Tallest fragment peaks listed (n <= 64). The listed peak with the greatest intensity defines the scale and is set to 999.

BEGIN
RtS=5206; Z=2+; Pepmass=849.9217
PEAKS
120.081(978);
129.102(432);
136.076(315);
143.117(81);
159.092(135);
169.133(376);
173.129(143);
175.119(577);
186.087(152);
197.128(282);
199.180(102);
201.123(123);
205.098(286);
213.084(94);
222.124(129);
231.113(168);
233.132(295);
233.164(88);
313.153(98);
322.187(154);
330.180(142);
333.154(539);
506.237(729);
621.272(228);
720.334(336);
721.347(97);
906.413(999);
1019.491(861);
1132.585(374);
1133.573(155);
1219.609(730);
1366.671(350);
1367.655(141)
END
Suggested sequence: FGQFSLLWVDMAER, almost certain, 99%
Modified residues: none
Elemental formula: C79H115N19O21S
Monoisotopic mass: 1697.8236 Da
Mass error: +3.1 ppm
Intensity explained: 71%
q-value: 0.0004
Measured neutral mass: 1697.829 Da
Annotated peaks:
- y7, 906.41
- F immonium, 120.08
- y8, 1019.49
- y10, 1219.61
- y4, 506.24
- y1, 175.12
- b3, 333.15
- y9, 1132.59
- y11, 1366.67
- y6, 720.33
- b2, 205.10
- y5, 621.27
- internal-GQ, 186.09
- internal-SL-CO, 173.13
- W immonium, 159.09
- internal-SL, 201.12

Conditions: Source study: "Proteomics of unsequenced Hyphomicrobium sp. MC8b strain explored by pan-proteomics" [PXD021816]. Organism: Hyphomicrobium sp. MC8b. Sample details: strain: MC8b; material: cells; medium: mineral minimal medium; time: exponential phase; genome: PRJEB40967. Digestion was done with trypsin. Spectrometer: Q Exactive HF.